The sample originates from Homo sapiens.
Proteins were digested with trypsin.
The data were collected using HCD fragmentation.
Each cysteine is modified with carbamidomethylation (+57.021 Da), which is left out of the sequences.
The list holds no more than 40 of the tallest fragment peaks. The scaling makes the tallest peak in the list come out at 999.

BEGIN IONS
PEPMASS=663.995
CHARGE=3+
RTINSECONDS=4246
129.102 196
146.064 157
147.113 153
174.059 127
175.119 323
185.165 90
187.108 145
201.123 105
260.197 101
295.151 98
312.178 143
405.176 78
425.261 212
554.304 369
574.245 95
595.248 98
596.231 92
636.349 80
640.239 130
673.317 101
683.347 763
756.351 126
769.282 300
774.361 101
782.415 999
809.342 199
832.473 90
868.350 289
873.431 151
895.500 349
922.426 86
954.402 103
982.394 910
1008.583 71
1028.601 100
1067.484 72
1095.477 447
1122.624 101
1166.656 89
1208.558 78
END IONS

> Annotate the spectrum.
175.119  y1
295.151  y2-NH3
312.178  y2
425.261  y3
554.304  y4
683.347  y5
774.361  b13-H2O^2
782.415  y6
868.350  b7
895.500  y7
954.402  a8
982.394  b8
1008.583  y8
1095.477  b9
1122.624  y9
1208.558  b10

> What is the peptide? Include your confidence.
#1 [Carbamyl]-MNVDHEVNLLVEEIHR (strong, 90%)

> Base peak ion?
Ion y6 is the peak at m/z 782.415: the last 6 residues (VEEIHR), charge 1+.

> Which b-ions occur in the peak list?
b7, b8, b9 and b10.

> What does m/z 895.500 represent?
The ion observed at m/z 895.500 is y7. It represents the last 7 residues (LVEEIHR), charge 1+.